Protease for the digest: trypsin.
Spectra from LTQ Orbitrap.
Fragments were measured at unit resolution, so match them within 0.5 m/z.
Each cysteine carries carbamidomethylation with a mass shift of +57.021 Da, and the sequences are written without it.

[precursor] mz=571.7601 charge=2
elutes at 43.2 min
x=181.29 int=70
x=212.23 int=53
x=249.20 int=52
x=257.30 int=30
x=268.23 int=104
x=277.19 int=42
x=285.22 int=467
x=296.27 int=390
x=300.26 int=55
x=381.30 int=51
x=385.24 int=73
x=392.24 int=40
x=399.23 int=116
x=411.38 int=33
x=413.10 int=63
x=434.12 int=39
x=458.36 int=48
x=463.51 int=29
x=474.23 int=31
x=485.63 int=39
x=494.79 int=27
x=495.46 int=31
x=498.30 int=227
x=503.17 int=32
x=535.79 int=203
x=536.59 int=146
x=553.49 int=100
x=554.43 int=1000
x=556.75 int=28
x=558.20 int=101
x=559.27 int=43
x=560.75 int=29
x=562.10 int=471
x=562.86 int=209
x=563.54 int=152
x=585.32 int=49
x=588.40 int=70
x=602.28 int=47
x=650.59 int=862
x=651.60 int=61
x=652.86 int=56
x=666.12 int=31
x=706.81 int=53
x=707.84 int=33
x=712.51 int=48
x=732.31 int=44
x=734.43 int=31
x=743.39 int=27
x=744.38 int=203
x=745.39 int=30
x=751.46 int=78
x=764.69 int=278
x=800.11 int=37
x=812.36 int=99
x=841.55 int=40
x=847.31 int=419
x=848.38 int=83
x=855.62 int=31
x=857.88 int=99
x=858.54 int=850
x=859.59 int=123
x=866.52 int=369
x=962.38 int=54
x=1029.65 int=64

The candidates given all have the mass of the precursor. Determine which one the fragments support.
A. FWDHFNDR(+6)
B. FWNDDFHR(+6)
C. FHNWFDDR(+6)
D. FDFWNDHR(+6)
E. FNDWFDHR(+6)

Answer: C
For the b and y ions, the match counts are 5 for A, 4 for B, 13 for C, 3 for D and 4 for E.

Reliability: 0.99
Interpreted peaks:
y1 181.29
a2 257.30
b2 285.22
y2 296.27
b3-H2O 381.30
b3 399.23
y3 411.38
y7(2+) 498.30
y4 558.20
y4 M+1 559.27
b4 585.32
b5 732.31
y5 744.38
y5 M+1 745.39
b6 847.31
b6 M+1 848.38
y6 858.54
y6 M+1 859.59
b7 962.38